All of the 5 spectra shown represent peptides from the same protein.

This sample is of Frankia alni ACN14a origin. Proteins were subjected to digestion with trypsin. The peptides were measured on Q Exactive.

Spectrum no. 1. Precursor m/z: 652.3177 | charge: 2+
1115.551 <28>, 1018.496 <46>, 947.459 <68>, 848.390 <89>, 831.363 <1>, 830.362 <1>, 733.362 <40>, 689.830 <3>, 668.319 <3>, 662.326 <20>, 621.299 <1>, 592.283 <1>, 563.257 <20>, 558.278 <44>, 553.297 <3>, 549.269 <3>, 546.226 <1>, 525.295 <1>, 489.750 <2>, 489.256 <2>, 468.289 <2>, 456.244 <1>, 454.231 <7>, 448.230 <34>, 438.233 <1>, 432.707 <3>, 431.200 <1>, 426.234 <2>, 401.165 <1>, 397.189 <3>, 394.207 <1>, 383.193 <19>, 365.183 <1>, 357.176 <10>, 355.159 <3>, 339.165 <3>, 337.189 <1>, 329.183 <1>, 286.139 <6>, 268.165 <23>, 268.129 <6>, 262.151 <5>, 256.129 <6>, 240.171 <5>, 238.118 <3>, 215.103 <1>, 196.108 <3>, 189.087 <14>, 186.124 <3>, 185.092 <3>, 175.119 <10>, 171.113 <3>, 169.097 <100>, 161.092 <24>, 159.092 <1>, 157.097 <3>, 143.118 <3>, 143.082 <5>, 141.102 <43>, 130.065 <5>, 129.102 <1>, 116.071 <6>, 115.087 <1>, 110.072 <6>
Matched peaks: y1+ +R (175.119) | y2+ +S (262.151) | y3+ +W (448.230) | y4+ +D (563.257) | y5+ +V (662.326) | y6+ +A (733.362) | y7+ +D (848.390) | y8+ +V (947.459) | y9+ +A (1018.496) | y10+ +P (1115.551) | y10++ (558.278) | b2+ +TS (189.087) | b3+ +P (286.139) | b4+ +A (357.176) | b5+ +V (456.244) | y3-NH3+ (431.200) | y4-NH3+ (546.226) | y7-NH3+ (831.363) | y10-H2O++ (549.269) | b3-H2O+ (268.129) | b4-H2O+ (339.165) | b5-H2O+ (438.233) | a2+ (161.092) | a4+ (329.183) | int. PA-CO (141.102) | int. AV-CO (143.118) | int. SP-CO (157.097) | int. PA (169.097) | int. AV (171.113) | int. SP (185.092) | int. VD (215.103) | int. SPA-H2O (238.118) | int. SPA (256.129) | int. PAV (268.165) | int. PAVD (383.193) | int. DAVD (401.165) | int. PAVDA (454.231) | int. PAVDAV (553.297) | imm. W (159.092)
Peptide call: TSPAVDAVDWSR, high

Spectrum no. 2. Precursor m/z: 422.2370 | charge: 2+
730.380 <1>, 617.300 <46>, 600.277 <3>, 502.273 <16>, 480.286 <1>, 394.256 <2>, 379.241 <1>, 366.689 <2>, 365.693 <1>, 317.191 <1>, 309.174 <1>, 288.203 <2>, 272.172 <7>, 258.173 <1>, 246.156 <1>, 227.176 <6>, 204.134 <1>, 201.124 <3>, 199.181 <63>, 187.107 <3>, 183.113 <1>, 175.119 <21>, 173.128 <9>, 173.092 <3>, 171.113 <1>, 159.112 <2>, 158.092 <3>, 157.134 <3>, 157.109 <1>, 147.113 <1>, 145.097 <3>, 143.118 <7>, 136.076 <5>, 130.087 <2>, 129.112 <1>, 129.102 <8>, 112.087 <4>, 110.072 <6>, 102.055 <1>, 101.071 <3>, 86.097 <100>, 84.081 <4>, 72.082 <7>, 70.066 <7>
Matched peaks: y1+ +R (175.119) | y2+ +A (246.156) | y3+ +A (317.191) | y5+ +GQ (502.273) | y6+ +D (617.300) | y7+ +I (730.380) | y7++ (365.693) | b2+ +LI (227.176) | y1-H2O+ (157.109) | y1-NH3+ (158.092) | y6-NH3+ (600.277) | a2+ (199.181) | imm. L/I (86.097) | imm. Q (101.071) | imm. R-NH3 (112.087) | imm. R (129.112)
Peptide call: LIDGQAAR, high

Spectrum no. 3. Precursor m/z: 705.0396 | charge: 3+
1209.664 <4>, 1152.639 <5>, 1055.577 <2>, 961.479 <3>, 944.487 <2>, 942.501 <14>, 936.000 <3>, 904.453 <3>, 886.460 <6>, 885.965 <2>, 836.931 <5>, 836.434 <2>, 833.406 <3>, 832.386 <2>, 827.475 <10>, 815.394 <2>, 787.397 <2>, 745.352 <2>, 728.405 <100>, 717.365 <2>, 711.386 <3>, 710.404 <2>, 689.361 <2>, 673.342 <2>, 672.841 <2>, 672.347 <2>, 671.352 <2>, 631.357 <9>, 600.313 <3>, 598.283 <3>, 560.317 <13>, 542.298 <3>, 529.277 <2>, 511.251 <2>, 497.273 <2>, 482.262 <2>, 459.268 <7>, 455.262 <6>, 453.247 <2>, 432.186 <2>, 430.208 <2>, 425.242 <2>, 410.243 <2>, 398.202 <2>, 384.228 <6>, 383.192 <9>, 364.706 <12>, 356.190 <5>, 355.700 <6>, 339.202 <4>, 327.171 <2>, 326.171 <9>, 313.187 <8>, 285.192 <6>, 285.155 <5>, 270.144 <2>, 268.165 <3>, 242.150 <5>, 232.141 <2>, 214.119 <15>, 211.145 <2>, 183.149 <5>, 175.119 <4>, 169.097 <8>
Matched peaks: y1+ +R (175.119) | y2+ +G (232.141) | y5+ +GAV (459.268) | y6+ +T (560.317) | y7+ +A (631.357) | y8+ +P (728.405) | y8++ (364.706) | y9+ +V (827.475) | y10+ +D (942.501) | y11+ +I (1055.577) | y12+ +P (1152.639) | y13+ +G (1209.664) | b3+ +AAA (214.119) | b4+ +V (313.187) | b5+ +A (384.228) | b6+ +A (455.262) | b7+ +S (542.298) | b8+ +F (689.361) | b11+ +SGA (904.453) | b12+ +G (961.479) | y8-NH3+ (711.386) | y8-H2O++ (355.700) | y8-NH3++ (356.190) | b8-H2O+ (671.352) | a4+ (285.192) | int. PA (169.097) | int. PI-CO (183.149) | int. PI (211.145) | int. AAV (242.150) | int. GPI (268.165) | int. PAT (270.144) | int. GAVG (285.155) | int. PID (326.171) | int. AGPI (339.202) | int. GPID (383.192) | int. PATGA (398.202) | int. PIDV (425.242) | int. PATGAV (497.273)
Peptide call: AAAVAASFSGAGPIDVPATGAVGR, high

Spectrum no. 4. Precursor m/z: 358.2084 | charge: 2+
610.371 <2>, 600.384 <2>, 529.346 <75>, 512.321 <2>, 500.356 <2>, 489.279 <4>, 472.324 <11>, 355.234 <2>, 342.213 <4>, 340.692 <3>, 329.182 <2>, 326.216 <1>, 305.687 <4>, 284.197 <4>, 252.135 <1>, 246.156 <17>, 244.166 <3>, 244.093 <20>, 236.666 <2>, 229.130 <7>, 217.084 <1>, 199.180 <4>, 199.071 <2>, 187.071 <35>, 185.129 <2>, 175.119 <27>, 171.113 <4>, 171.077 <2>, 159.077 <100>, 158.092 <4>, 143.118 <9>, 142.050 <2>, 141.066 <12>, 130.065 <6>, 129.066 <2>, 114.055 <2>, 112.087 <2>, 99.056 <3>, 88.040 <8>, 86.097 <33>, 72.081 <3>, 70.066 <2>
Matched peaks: y1+ +R (175.119) | y2+ +A (246.156) | y4+ +LL (472.324) | y4++ (236.666) | y5+ +G (529.346) | y6+ +A (600.384) | b2+ +DA (187.071) | b3+ +G (244.093) | y1-NH3+ (158.092) | y2-NH3+ (229.130) | y3-NH3+ (342.213) | y5-NH3+ (512.321) | a1+ (88.040) | a2+ (159.077) | int. AG (129.066) | int. GL-CO (143.118) | int. GL (171.113) | int. LA (185.129) | int. GLL (284.197) | int. AGLL (355.234) | imm. L/I (86.097) | imm. R-NH3 (112.087)
Peptide call: DAGLLAR, high

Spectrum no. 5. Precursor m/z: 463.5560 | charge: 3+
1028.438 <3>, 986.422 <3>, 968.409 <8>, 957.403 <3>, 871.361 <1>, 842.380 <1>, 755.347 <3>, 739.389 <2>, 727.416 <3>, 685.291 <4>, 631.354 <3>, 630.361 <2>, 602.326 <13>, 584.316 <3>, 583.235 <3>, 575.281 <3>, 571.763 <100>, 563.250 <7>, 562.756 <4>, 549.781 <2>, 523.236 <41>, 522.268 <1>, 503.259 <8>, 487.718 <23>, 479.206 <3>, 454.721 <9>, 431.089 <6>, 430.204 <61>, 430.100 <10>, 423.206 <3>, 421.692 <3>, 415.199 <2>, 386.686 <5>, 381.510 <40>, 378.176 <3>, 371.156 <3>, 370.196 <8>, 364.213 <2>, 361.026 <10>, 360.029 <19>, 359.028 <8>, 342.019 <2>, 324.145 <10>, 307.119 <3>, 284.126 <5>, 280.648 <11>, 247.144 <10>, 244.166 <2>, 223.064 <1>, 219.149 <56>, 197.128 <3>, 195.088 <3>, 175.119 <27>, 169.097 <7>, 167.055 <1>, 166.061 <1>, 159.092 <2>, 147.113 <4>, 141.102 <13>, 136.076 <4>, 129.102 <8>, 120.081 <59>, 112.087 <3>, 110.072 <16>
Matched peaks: y1+ +R (175.119) | y4++ +RND (280.648) | y6++ +PD (386.686) | y7++ +S (430.204) | y8++ +D (487.718) | y9++ +A (523.236) | y10++ +P (571.763) | y10+++ (381.510) | b2+ +FV (247.144) | y6-NH3+ (755.347) | y6-NH3++ (378.176) | y7-NH3+ (842.380) | y7-NH3++ (421.692) | y8-NH3+ (957.403) | y8-NH3++ (479.206) | y9-NH3+ (1028.438) | y10-H2O++ (562.756) | y10-NH3++ (563.250) | a2+ (219.149) | int. PA-CO (141.102) | int. PA (169.097) | int. VP (197.128) | int. PAD (284.126) | int. PADS (371.156) | int. PADSPD (583.235) | imm. R-NH3 (112.087) | imm. F (120.081)
Peptide call: FVPADSPDRNDR, high

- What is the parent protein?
  6-phosphogluconolactonase (devB, Q0RH15).

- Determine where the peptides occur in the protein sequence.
  DAGLLAR (12-18), LIDGQAAR (28-35), TSPAVDAVDWSR (57-68), FVPADSPDRNDR (78-89), AAAVAASFSGAGPIDVPATGAVGR (223-246).

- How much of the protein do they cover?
  They cover 24% of the protein, 63 of its 266 residues.